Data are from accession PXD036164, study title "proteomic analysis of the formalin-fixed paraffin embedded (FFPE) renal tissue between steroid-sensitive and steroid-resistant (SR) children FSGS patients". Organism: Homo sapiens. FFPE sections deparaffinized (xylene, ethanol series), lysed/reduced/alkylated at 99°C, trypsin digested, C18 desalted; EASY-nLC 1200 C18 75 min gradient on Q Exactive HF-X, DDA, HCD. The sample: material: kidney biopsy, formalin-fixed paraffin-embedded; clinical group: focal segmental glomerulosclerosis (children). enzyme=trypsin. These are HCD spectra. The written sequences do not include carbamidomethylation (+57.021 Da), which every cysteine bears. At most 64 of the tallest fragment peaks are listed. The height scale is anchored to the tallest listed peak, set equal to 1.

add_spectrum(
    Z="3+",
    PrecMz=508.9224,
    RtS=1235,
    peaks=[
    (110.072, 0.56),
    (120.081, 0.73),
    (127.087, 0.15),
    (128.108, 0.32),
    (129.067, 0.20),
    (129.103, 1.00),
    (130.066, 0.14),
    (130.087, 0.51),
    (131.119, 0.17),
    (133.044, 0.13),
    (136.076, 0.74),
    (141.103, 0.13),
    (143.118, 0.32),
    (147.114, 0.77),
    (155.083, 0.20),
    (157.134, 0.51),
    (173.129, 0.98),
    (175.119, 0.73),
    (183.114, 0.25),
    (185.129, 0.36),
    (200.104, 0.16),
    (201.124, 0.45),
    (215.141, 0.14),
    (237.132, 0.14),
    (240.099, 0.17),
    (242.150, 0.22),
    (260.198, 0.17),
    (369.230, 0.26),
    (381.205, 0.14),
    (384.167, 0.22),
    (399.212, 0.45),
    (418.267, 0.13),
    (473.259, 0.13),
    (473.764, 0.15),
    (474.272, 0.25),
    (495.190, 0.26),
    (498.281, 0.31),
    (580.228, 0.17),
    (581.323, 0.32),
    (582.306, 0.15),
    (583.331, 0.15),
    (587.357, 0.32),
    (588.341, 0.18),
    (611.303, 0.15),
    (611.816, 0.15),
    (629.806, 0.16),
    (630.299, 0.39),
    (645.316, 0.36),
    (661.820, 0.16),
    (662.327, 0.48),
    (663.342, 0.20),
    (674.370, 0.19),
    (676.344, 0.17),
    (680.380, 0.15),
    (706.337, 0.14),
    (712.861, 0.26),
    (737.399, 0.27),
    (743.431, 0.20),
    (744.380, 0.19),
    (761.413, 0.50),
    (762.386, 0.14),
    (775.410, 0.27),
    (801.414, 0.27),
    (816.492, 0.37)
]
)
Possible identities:
1. LAQAN(-17.03)GWGVM(+15.99)VSHR | 45%
2. LAQ(-17.03)ANGWGVM(+15.99)VSHR | 25%
Same sequence; the site is what is uncertain.
What each peak is (first sequence):
110.07 imm H
157.13 a_2
175.12 y_1
185.13 b_2
381.21 y_3-18
399.21 y_3
498.28 y_4
645.32 y_5
706.34 y_13^2
744.38 y_6
801.41 y_7